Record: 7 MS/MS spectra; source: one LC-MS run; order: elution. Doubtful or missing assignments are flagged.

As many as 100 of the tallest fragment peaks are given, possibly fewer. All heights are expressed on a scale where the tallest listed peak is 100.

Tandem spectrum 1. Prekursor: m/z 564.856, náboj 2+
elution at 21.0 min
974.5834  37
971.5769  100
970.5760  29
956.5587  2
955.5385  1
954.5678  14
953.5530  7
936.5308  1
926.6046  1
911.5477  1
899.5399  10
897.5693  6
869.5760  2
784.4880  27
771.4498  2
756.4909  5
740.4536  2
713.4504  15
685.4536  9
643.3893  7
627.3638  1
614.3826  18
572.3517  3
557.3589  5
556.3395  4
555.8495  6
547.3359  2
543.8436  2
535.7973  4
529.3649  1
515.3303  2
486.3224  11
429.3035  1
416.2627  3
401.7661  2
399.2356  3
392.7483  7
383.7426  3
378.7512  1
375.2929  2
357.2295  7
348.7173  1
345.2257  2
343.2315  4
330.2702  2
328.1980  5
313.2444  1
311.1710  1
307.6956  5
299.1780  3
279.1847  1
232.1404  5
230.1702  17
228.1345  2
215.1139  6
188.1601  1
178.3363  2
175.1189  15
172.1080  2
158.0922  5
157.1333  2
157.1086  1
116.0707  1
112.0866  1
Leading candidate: [TMT6plex]-KQAGVAIGR, probability 70%; or K[TMT6plex]QAGVAIGR, probability 30%
Precursor neutral mass: 1127.697 Da
Explained peaks (first sequence): 175.12 is y1 +R, 232.14 is y2 +G, 345.23 is y3 +I, 416.26 is y4 +A, 515.33 is y5 +V, 572.35 is y6 +G, 643.39 is y7 +A, 771.45 is y8 +Q, 486.32 is b2 +[TMT6plex]-KQ, 557.36 is b3 +A, 614.38 is b4 +G, 307.70 is b4²⁺, 713.45 is b5 +V, 357.23 is b5²⁺, 784.49 is b6 +A, 392.75 is b6²⁺, 897.57 is b7 +I, 157.11 is y1-H2O, 158.09 is y1-NH3, 215.11 is y2-NH3, 328.20 is y3-NH3, 399.24 is y4-NH3, 299.18 is b4-NH3²⁺, 348.72 is b5-NH3²⁺, 383.74 is b6-H2O²⁺, 330.27 is a1, 529.36 is a3, 685.45 is a5, 756.49 is a6, 869.58 is a7, 555.85 is p-H2O²⁺, 556.34 is p-NH3²⁺, 228.13 is internal AGV, 112.09 is imm(R-NH3), 230.17 is intact tag

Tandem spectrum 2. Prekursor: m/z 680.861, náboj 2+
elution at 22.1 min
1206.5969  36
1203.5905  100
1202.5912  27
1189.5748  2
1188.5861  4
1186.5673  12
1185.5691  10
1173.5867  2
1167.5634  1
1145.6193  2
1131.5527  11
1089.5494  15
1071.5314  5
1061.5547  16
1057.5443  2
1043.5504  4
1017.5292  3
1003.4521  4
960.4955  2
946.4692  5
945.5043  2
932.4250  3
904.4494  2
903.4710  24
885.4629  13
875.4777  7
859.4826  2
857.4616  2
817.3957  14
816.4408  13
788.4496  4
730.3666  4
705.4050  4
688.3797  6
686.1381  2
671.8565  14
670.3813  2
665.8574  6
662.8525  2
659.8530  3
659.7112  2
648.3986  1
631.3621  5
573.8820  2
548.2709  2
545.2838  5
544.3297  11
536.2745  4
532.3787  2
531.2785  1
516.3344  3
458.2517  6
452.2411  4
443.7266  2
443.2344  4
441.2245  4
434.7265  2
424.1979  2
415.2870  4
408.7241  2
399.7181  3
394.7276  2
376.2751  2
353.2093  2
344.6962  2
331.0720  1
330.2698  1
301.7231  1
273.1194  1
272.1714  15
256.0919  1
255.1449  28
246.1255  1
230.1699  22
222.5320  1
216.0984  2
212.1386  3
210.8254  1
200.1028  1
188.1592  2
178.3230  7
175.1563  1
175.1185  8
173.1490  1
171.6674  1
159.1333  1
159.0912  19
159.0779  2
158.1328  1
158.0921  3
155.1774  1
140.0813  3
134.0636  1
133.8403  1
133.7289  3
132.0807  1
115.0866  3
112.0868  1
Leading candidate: [TMT6plex]-KGESGQSWPR, probability 65%; or K[TMT6plex]GESGQSWPR, probability 30%
Precursor neutral mass: 1359.707 Da
Explained peaks (first sequence): 175.12 is y1 +R, 272.17 is y2 +P, 458.25 is y3 +W, 545.28 is y4 +S, 730.37 is y6 +GQ, 817.40 is y7 +S, 1003.45 is y9 +GE, 415.29 is b2 +[TMT6plex]-KG, 544.33 is b3 +E, 631.36 is b4 +S, 688.38 is b5 +G, 344.70 is b5²⁺, 816.44 is b6 +Q, 408.72 is b6²⁺, 903.47 is b7 +S, 452.24 is b7²⁺, 1089.55 is b8 +W, 158.09 is y1-NH3, 255.14 is y2-NH3, 441.22 is y3-NH3, 399.72 is b6-H2O²⁺, 885.46 is b7-H2O, 443.23 is b7-H2O²⁺, 443.73 is b7-NH3²⁺, 536.27 is b8-H2O²⁺, 330.27 is a1, 516.33 is a3, 788.45 is a6, 875.48 is a7, 1061.55 is a8, 671.86 is p-H2O²⁺, 216.10 is internal QS, 273.12 is internal SGQ, 112.09 is imm(R-NH3), 159.09 is imm(W), 230.17 is intact tag

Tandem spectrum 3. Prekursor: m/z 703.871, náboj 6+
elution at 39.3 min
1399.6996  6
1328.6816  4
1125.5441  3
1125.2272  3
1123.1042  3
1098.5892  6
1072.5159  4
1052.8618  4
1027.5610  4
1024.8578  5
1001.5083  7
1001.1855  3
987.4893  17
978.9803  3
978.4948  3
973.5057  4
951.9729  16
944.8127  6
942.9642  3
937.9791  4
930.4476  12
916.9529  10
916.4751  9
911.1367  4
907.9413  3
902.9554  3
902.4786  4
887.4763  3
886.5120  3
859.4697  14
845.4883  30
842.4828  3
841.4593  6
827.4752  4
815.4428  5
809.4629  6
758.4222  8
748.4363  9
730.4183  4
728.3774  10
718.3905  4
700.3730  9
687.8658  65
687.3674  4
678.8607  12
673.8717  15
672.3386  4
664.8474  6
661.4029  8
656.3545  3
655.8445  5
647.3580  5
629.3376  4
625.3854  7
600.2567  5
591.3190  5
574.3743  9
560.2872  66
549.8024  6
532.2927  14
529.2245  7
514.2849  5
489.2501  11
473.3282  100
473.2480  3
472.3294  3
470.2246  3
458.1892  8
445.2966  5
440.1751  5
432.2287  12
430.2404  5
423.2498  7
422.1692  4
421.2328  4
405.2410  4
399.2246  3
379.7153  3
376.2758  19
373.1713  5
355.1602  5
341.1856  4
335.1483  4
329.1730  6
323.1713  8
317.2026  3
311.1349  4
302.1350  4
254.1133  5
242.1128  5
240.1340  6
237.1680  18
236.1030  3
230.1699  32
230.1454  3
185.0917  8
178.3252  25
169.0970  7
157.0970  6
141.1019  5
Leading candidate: [TMT6plex]-SDGAPASDSK[TMT6plex]PGSSEAAPSSK[TMT6plex]ETPAATEAPSSTPK[TMT6plex] at M+1, probability 99%
Formula: C167[13C]16H298N42[15N]4O66
Matched intensity: 68%
Backbone bonds with an ion: 17 of 34
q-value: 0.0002
Precursor neutral mass: 4217.182 Da (M+1 peak)
Explained peaks: 376.28 is y1 +K[TMT6plex], 473.33 is y2 +P, 237.17 is y2²⁺, 574.37 is y3 +T, 661.40 is y4 +S, 748.44 is y5 +S, 845.49 is y6 +P, 423.25 is y6²⁺, 317.20 is b1 +[TMT6plex]-S, 432.23 is b2 +D, 489.25 is b3 +G, 560.29 is b4 +A, 728.38 is b6 +PA, 930.45 is b8 +SD, 687.87 is b10²⁺ +SK[TMT6plex], 951.97 is b16²⁺, 987.49 is b17²⁺ +A, 911.14 is b22³⁺, 944.81 is b23³⁺ +T, 827.48 is y6-H2O, 1027.56 is y8-H2O, 514.28 is y8-H2O²⁺, 678.86 is b10-H2O²⁺, 907.94 is b15-NH3²⁺, 942.96 is b16-H2O²⁺, 978.49 is b17-H2O²⁺, 978.98 is b17-NH3²⁺, 532.29 is a4, 141.10 is internal AP-CO, 157.10 is internal PS-CO, 169.10 is internal AP, 185.09 is internal PS, 240.13 is internal APA, 242.11 is internal PGS, 302.14 is internal ATE, 373.17 is internal AATE, 445.30 is internal SK[TMT6plex], 458.19 is internal PASDS, 470.22 is internal PAATE, 529.22 is internal PGSSEA, 647.36 is internal SDSK[TMT6plex], 758.42 is internal PSSK[TMT6plex]E, 815.44 is internal PASDSK[TMT6plex], 859.47 is internal PSSK[TMT6plex]ET, 230.17 is intact tag

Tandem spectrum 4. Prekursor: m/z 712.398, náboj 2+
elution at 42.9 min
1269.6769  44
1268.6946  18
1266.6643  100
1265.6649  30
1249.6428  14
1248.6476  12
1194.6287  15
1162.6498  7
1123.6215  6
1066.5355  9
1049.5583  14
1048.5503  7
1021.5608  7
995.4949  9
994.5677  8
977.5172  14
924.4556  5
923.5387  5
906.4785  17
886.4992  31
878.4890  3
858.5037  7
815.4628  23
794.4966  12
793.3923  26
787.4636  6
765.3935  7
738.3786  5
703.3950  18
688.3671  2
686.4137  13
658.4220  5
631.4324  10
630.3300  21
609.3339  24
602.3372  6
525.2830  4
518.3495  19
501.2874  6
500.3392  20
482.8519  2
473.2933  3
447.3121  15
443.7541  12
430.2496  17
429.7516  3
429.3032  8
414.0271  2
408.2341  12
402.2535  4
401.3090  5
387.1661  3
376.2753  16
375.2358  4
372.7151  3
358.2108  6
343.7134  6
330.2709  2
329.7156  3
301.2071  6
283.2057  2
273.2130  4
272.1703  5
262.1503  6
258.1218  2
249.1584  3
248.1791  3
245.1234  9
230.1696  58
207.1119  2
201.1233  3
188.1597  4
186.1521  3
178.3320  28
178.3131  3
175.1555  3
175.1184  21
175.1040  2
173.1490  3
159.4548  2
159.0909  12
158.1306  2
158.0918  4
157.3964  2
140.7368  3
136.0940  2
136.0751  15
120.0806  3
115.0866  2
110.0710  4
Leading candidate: [TMT6plex]-KAAWEAYLSR, probability 70%; or K[TMT6plex]AAWEAYLSR, probability 30%
Precursor neutral mass: 1422.781 Da
Explained peaks (first sequence): 175.12 is y1 +R, 262.15 is y2 +S, 375.24 is y3 +L, 609.33 is y5 +AY, 738.38 is y6 +E, 924.46 is y7 +W, 995.49 is y8 +A, 1066.54 is y9 +A, 429.30 is b2 +[TMT6plex]-KA, 500.34 is b3 +A, 686.41 is b4 +W, 815.46 is b5 +E, 408.23 is b5²⁺, 886.50 is b6 +A, 443.75 is b6²⁺, 1049.56 is b7 +Y, 525.28 is b7²⁺, 1162.65 is b8 +L, 158.09 is y1-NH3, 245.12 is y2-NH3, 358.21 is y3-NH3, 330.27 is a1, 401.31 is a2, 658.42 is a4, 787.46 is a5, 858.50 is a6, 1021.56 is a7, 703.40 is p-H2O²⁺, 387.17 is internal AWE, 136.08 is imm(Y), 159.09 is imm(W), 230.17 is intact tag

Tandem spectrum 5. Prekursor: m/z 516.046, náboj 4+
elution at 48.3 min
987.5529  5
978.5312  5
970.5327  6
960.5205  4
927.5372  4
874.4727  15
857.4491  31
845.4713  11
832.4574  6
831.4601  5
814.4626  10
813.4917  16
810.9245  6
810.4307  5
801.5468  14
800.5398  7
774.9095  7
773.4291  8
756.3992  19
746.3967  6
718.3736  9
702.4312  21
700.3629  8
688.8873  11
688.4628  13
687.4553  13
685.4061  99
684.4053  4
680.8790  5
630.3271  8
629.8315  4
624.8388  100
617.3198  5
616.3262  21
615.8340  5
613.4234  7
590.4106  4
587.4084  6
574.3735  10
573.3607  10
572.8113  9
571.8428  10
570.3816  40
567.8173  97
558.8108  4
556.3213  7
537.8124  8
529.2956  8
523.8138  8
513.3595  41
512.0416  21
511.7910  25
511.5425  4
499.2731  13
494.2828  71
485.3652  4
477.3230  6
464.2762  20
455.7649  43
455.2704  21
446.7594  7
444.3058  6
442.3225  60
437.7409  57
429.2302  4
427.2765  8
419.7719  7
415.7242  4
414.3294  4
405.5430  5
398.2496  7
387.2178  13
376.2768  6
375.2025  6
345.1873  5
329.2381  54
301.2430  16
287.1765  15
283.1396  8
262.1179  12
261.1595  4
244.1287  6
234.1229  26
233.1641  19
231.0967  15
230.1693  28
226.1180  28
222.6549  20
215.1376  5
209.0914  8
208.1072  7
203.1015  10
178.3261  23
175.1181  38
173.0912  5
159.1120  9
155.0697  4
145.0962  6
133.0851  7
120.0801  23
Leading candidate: VLAGDK[TMT6plex]NFITAEELRR, probability 99%
Formula: C88[13C]4H154N25[15N]O27
Matched intensity: 54%
Backbone bonds with an ion: 8 of 15
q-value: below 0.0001
Precursor neutral mass: 2060.155 Da
Explained peaks: 175.12 is y1 +R, 444.31 is y3 +LR, 222.65 is y3²⁺, 287.18 is y4²⁺ +E, 773.43 is y6 +AE, 387.22 is y6²⁺, 874.47 is y7 +T, 437.74 is y7²⁺, 987.55 is y8 +I, 494.28 is y8²⁺, 567.82 is y9²⁺ +F, 624.84 is y10²⁺ +N, 813.49 is b6, 927.54 is b7 +N, 464.28 is b7²⁺, 537.81 is b8²⁺ +F, 427.28 is y3-NH3, 556.32 is y4-NH3, 756.40 is y6-NH3, 857.45 is y7-NH3, 429.23 is y7-NH3²⁺, 970.53 is y8-NH3, 558.81 is y9-H2O²⁺, 615.83 is y10-H2O²⁺, 616.33 is y10-NH3²⁺, 398.25 is b6-H2O²⁺, 455.27 is b7-H2O²⁺, 455.76 is b7-NH3²⁺, 529.30 is b8-NH3²⁺, 511.54 is p-H2O⁴⁺, 511.79 is p-NH3⁴⁺, 145.10 is internal TA-CO, 173.09 is internal TA, 215.14 is internal IT, 233.16 is internal FI-CO, 234.12 is internal NF-CO, 261.16 is internal FI, 262.12 is internal NF, 375.20 is internal NFI, 120.08 is imm(F), 230.17 is intact tag, 512.04 is p-NH3⁴⁺ 13C

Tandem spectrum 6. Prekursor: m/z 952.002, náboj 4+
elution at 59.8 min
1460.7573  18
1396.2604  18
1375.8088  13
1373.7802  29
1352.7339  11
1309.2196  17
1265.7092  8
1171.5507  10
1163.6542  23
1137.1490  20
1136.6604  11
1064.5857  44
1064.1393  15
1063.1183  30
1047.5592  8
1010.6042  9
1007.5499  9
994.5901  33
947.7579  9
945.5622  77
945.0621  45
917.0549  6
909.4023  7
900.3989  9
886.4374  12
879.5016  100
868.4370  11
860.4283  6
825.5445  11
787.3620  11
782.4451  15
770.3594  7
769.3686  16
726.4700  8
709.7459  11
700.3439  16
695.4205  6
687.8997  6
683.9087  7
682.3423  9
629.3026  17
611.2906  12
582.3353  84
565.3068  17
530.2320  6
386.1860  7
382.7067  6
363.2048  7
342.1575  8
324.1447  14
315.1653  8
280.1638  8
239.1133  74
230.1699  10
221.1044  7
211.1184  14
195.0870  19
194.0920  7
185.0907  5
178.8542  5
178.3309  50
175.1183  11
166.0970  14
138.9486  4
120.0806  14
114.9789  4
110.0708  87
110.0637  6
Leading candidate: HTFSGVASVESSSGEAFHVGK[TMT6plex]TPIVGQPSIPGGPVR, probability 99%
Formula: C166[13C]4H267N46[15N]O52
Matched intensity: 73%
Backbone bonds with an ion: 20 of 35
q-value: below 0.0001
Precursor neutral mass: 3803.979 Da
Explained peaks: 175.12 is y1 +R, 582.34 is y6, 695.42 is y7 +I, 782.45 is y8 +S, 879.50 is y9 +P, 1007.55 is y10 +Q, 1064.59 is y11 +G, 1163.65 is y12 +V, 1373.78 is y14 +PI, 945.06 is y17²⁺ +GK[TMT6plex]T, 994.59 is y18²⁺ +V, 1063.12 is y19²⁺ +H, 1136.66 is y20²⁺ +F, 239.11 is b2 +HT, 386.19 is b3 +F, 530.23 is b5 +SG, 629.30 is b6 +V, 700.34 is b7 +A, 787.36 is b8 +S, 886.44 is b9 +V, 909.40 is b18²⁺, 565.31 is y6-NH3, 1047.56 is y11-NH3, 221.10 is b2-H2O, 611.29 is b6-H2O, 682.34 is b7-H2O, 769.37 is b8-H2O, 868.44 is b9-H2O, 1171.55 is b12-H2O, 900.40 is b18-H2O²⁺, 211.12 is a2, 947.76 is p-NH3⁴⁺, 185.09 is internal PS, 315.17 is internal SGVA, 110.07 is imm(H), 120.08 is imm(F), 230.17 is intact tag, 945.56 is y17²⁺ 13C

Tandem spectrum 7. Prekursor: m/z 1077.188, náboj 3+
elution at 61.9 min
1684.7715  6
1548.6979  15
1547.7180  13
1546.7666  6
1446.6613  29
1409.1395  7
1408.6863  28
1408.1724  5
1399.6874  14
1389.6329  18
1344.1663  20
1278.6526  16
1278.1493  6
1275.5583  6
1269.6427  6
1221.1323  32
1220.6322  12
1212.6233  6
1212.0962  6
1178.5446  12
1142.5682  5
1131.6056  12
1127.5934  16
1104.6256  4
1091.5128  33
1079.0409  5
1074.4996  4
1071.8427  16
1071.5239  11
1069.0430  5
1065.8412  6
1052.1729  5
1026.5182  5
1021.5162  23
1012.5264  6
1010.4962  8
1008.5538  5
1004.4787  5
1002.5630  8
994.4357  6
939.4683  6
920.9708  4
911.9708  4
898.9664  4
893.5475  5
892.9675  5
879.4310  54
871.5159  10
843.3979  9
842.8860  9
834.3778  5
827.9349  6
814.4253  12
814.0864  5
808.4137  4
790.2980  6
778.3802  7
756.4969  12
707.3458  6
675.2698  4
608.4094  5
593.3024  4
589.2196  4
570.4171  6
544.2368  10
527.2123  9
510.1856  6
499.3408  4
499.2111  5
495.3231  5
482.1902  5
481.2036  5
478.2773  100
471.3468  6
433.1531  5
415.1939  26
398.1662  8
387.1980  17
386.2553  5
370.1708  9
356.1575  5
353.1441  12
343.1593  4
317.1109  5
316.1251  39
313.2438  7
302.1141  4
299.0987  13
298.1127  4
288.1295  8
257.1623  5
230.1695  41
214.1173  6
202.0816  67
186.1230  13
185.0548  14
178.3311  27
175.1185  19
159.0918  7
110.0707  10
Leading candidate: SNNVEMDWVLK[TMT6plex]HTGPNSPDTANDGFVR, probability 99%
Formula: C136[13C]4H214N39[15N]O46S
Matched intensity: 72%
Backbone bonds with an ion: 20 of 26
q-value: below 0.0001
Precursor neutral mass: 3228.542 Da
Explained peaks: 175.12 is y1 +R, 478.28 is y4 +GFV, 593.30 is y5 +D, 707.35 is y6 +N, 778.38 is y7 +A, 879.43 is y8 +T, 1091.51 is y10 +PD, 1178.54 is y11 +S, 1389.63 is y13 +PN, 1446.66 is y14 +G, 1547.72 is y15 +T, 1684.77 is y16 +H, 842.89 is y16²⁺, 1021.52 is y17²⁺ +K[TMT6plex], 1127.59 is y19²⁺ +VL, 1220.63 is y20²⁺ +W, 1278.15 is y21²⁺ +D, 1408.17 is y23²⁺ +EM, 202.08 is b2 +SN, 316.13 is b3 +N, 415.19 is b4 +V, 544.24 is b5 +E, 675.27 is b6 +M, 790.30 is b7 +D, 920.97 is b14²⁺, 1026.52 is b16²⁺ +PN, 257.16 is y2-NH3, 1074.50 is y10-NH3, 1275.56 is y12-NH3, 834.38 is y16-NH3²⁺, 1069.04 is y18-H2O²⁺, 1269.64 is y21-NH3²⁺, 1399.69 is y23-NH3²⁺, 185.05 is b2-NH3, 298.11 is b3-H2O, 299.10 is b3-NH3, 398.17 is b4-NH3, 527.21 is b5-NH3, 911.97 is b14-H2O²⁺, 288.13 is a3, 387.20 is a4, 1071.52 is p-NH3³⁺, 186.12 is internal NV-CO, 214.12 is internal NV, 302.11 is internal DW, 343.16 is internal NVE, 356.16 is internal GPNS, 370.17 is internal TGPN, 433.15 is internal MDW, 471.35 is internal LK[TMT6plex], 495.32 is internal K[TMT6plex]H, 499.21 is internal PDTAN, 570.42 is internal VLK[TMT6plex], 608.41 is internal LK[TMT6plex]H, 756.50 is internal WVLK[TMT6plex], 110.07 is imm(H), 159.09 is imm(W), 230.17 is intact tag, 1221.13 is y20²⁺ 13C, 1278.65 is y21²⁺ 13C

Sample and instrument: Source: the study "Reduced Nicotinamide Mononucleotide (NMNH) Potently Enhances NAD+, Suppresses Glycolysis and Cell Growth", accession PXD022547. Source species: Homo sapiens. Sample details: material: cultured cells. Proteins were proteolysed with trypsin. Fragmentation: HCD; instrument: Orbitrap Fusion Lumos.